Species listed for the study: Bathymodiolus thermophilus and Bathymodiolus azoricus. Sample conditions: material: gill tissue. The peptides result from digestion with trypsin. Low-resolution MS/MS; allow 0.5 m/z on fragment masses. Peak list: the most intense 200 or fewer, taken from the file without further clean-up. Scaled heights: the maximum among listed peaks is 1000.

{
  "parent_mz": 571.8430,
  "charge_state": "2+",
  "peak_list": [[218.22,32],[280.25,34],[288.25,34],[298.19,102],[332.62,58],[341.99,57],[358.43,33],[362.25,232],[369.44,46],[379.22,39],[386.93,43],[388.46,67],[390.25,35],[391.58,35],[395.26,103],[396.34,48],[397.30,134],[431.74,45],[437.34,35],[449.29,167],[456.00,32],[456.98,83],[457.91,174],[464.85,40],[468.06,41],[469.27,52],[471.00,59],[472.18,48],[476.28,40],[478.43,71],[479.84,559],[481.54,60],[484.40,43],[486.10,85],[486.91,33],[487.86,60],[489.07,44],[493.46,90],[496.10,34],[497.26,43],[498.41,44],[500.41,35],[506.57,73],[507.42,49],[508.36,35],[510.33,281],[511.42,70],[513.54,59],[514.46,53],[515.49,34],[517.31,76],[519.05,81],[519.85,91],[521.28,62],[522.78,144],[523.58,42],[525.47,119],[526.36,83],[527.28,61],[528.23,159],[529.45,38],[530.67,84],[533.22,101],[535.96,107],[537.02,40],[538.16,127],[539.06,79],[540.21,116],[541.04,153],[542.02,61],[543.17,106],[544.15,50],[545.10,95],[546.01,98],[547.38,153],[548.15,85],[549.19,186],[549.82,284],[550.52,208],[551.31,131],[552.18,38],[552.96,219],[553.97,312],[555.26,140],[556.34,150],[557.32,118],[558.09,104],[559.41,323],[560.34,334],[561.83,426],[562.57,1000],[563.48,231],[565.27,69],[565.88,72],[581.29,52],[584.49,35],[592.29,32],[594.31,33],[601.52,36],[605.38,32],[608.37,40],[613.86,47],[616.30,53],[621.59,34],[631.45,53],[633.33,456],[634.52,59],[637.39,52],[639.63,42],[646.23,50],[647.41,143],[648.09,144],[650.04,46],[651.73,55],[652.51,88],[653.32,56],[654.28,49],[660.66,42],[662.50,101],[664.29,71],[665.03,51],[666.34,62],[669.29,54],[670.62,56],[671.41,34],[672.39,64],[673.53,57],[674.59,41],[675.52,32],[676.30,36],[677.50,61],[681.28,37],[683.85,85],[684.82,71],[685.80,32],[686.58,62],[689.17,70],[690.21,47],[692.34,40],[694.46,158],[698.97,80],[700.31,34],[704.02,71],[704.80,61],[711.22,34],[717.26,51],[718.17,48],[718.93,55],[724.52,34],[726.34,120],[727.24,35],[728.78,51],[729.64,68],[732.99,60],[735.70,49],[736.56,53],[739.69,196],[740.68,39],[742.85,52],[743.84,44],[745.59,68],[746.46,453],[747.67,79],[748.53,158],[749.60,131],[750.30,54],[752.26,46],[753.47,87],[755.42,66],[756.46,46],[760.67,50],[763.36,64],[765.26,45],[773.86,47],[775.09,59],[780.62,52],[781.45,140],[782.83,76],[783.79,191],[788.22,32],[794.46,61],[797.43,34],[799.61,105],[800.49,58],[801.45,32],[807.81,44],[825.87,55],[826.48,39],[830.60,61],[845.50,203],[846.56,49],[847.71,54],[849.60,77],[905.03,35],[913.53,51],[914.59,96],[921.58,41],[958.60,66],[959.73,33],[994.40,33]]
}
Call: SPIVIAISSAGK
Certainty: 99%
Mods: none
Calculated monoisotopic mass: 1141.6707 Da
Mass error: +0.7 ppm
Share of listed intensity explained: 18%
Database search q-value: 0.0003
Precursor neutral mass: 1141.671 Da
Residues the ladder does not order: S1-P2, A6-I7, S9-K12
Annotation: b3 298.19 | y4 362.25 | b4-H2O 379.22 | b4 397.30 | y5 449.29 | y10++ 479.84 | b5 510.33 | b5 isotope 511.42 | y7 633.33 | y7 isotope 634.52 | b7 694.46 | y8 746.46 | b8 781.45 | y9 845.50 | y9 isotope 846.56 | b10-H2O 921.58 | y10 958.60 | y10 isotope 959.73